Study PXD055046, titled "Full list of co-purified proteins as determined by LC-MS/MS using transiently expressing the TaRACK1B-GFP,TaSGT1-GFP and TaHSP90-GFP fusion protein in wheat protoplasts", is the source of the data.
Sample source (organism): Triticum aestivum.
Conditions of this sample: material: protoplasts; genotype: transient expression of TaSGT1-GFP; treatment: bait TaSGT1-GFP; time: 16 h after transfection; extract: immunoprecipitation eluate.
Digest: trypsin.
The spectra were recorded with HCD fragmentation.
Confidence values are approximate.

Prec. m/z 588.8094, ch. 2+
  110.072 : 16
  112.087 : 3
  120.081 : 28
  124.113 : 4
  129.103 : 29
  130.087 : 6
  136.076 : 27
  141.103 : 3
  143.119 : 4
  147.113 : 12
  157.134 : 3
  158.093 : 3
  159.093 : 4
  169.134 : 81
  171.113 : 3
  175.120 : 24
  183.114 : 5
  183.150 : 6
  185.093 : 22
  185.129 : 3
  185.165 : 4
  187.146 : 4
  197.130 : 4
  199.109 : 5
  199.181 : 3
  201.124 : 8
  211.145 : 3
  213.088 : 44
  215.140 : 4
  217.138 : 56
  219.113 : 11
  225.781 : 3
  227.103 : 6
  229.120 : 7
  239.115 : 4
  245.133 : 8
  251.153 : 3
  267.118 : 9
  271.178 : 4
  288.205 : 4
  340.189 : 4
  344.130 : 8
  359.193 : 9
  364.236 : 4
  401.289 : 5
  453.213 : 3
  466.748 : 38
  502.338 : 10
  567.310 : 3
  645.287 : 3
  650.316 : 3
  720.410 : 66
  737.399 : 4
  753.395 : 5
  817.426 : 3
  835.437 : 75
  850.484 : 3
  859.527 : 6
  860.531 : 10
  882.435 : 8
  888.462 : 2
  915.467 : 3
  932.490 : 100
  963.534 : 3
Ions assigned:
175.12  y1
288.21  y2
401.29  y3
502.34  y4
720.41  y6
835.44  y7
932.49  y8
466.75  y8^2+
245.13  b2
158.09  y1-17
271.18  y2-17
817.43  y7-18
915.47  y8-17
217.14  a2
185.09  int PD-28
187.15  int TL-28
197.13  int TL-18
213.09  int PD
215.14  int TL
344.13  int MPD
112.09  immonium R-17
Top candidate: LMPDMSTLLR
Estimated confidence: secure, 99%
Molecular formula: C50H89N13O15S2
Precursor error: -0.0 ppm
Cleavages seen: 7 of 9
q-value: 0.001